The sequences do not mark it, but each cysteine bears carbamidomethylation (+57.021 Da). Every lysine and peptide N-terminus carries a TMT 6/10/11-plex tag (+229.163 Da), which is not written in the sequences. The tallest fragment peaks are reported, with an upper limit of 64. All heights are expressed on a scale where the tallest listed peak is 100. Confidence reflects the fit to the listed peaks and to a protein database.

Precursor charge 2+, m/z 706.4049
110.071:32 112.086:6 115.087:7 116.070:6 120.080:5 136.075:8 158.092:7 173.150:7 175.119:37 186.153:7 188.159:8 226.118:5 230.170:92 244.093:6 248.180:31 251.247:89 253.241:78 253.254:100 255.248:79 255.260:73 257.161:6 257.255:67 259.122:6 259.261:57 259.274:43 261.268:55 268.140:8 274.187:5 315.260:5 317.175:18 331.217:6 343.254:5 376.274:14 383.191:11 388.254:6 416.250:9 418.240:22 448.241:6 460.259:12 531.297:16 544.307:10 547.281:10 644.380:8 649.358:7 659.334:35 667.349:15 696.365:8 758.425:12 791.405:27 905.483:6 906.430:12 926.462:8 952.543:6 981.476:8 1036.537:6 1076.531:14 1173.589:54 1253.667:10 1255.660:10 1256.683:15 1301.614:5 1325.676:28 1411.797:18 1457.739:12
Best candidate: TEALNFMK, probability 90%
Formula: C58[13C]8H108N12[15N]2O17S; Precursor mass error: +0.4 ppm; Intensity explained: 14%; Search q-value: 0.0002; Protein's organism: Mytilus galloprovincialis; Measured neutral mass: 1410.795 Da; Residues whose order the peaks leave open: none
Annotation:
110.071 32 unassigned
112.086 6 unassigned
115.087 7 unassigned
116.070 6 unassigned
120.080 5 F immonium
136.075 8 unassigned
158.092 7 unassigned
173.150 7 unassigned
175.119 37 unassigned
186.153 7 unassigned
188.159 8 unassigned
226.118 5 unassigned
230.170 92 whole tag
244.093 6 unassigned
248.180 31 unassigned
251.247 89 unassigned
253.241 78 unassigned
253.254 100 unassigned
255.248 79 unassigned
255.260 73 unassigned
257.161 6 unassigned
257.255 67 unassigned
259.122 6 unassigned
259.261 57 unassigned
259.274 43 unassigned
261.268 55 unassigned
268.140 8 unassigned
274.187 5 unassigned
315.260 5 unassigned
317.175 18 unassigned
331.217 6 b1
343.254 5 unassigned
376.274 14 y1
383.191 11 unassigned
388.254 6 unassigned
416.250 9 unassigned
418.240 22 unassigned
448.241 6 unassigned
460.259 12 b2
531.297 16 b3
544.307 10 unassigned
547.281 10 unassigned
644.380 8 b4
649.358 7 unassigned
659.334 35 unassigned
667.349 15 unassigned
696.365 8 unassigned
758.425 12 b5
791.405 27 unassigned
905.483 6 b6
906.430 12 unassigned
926.462 8 unassigned
952.543 6 y6
981.476 8 unassigned
1036.537 6 b7
1076.531 14 unassigned
1173.589 54 unassigned
1253.667 10 unassigned
1255.660 10 unassigned
1256.683 15 unassigned
1301.614 5 unassigned
1325.676 28 unassigned
1411.797 18 precursor
1457.739 12 unassigned
Likely also present: WQDQRPGLDMIEGSVR (3+, m/z 706.03): y1 175.119; y2 274.187; y4 418.240; b2 544.307; y5 547.281; b3 659.334; y7 791.405; y8 906.430; y10 1076.531; y11 1173.589; b9 1325.676

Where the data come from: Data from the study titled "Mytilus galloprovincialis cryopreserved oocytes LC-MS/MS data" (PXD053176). The sample originates from Mytilus galloprovincialis. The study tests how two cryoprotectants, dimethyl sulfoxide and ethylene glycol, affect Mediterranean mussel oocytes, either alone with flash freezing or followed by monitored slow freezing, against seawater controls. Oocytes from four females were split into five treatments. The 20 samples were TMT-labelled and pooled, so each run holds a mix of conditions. Conditions of this sample: material: oocytes; multiplexed conditions: seawater control, DMSO 1.5 M, ethylene glycol 1.5 M, each cryoprotectant with flash freezing or monitored slow freezing; fraction: 7. Peptides were generated by digestion with trypsin. Recorded on LTQ Orbitrap Elite.